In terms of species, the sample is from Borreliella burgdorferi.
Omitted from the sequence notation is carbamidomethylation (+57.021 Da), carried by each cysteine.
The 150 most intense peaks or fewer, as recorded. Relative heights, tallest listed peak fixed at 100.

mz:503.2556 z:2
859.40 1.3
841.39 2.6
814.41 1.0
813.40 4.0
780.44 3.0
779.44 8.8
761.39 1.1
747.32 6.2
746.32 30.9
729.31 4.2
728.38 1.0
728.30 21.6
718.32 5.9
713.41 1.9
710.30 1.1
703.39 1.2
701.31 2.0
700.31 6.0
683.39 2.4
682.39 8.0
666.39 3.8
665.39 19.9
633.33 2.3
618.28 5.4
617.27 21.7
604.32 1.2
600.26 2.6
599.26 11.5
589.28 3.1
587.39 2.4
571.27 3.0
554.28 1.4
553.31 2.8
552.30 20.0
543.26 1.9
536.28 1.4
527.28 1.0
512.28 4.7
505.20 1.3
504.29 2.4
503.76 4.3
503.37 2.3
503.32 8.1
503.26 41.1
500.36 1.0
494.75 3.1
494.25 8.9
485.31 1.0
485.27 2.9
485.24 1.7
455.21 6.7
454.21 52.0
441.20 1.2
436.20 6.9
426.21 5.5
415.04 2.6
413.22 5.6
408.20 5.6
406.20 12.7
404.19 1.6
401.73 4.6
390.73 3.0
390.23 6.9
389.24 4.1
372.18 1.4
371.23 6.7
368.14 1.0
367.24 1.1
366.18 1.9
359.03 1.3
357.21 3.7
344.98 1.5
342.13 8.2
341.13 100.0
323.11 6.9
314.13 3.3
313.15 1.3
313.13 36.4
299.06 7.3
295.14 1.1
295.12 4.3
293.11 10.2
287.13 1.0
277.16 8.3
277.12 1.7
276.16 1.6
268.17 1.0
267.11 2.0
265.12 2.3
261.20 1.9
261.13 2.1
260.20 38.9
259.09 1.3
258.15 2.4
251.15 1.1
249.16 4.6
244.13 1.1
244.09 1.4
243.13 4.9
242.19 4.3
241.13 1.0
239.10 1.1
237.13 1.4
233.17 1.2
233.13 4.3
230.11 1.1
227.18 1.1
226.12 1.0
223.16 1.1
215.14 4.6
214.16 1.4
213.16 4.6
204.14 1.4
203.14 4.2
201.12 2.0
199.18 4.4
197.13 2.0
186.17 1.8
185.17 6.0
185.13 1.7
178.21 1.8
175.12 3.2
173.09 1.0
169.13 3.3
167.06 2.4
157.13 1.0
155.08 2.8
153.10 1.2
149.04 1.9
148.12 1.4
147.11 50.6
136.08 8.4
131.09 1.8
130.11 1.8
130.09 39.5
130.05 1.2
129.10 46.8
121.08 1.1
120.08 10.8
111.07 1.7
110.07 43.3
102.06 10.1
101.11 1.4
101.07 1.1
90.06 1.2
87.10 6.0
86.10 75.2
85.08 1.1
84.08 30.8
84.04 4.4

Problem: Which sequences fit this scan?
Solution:
1. (pyro)-EN(deam)RFSELK - 99%

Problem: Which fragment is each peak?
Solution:
ion	m/z
y1+	147.11
y2+	260.20
y3+	389.24
y6+	779.44
y6++	390.23
b5+	617.27
b6+	746.32
b7+	859.40
y1-H2O+	129.10
y1-NH3+	130.09
y2-H2O+	242.19
y3-H2O+	371.23
b5-H2O+	599.26
b6-H2O+	728.30
b7-H2O+	841.39
a1+	84.04
a5+	589.28
a6+	718.32
prec-H2O++	494.25
prec++	503.26
immonium K-NH3	84.08
immonium L/I	86.10
immonium K	101.11
immonium E	102.06
immonium F	120.08
immonium K-NH3 iso1	85.08
immonium L/I iso1	87.10
immonium F iso1	121.08
y1-H2O+ iso1	130.11
y1-NH3+ iso1	131.09
y1+ iso1	148.12
y2+ iso1	261.20
y6++ iso1	390.73
prec-H2O++ iso1	494.75
prec++ iso1	503.76
b5-H2O+ iso1	600.26
b5+ iso1	618.28
b6-H2O+ iso1	729.31
b6+ iso1	747.32
y6+ iso1	780.44

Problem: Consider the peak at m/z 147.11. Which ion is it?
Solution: That peak, m/z 147.11, is y1+: the last residue (K), charge 1+.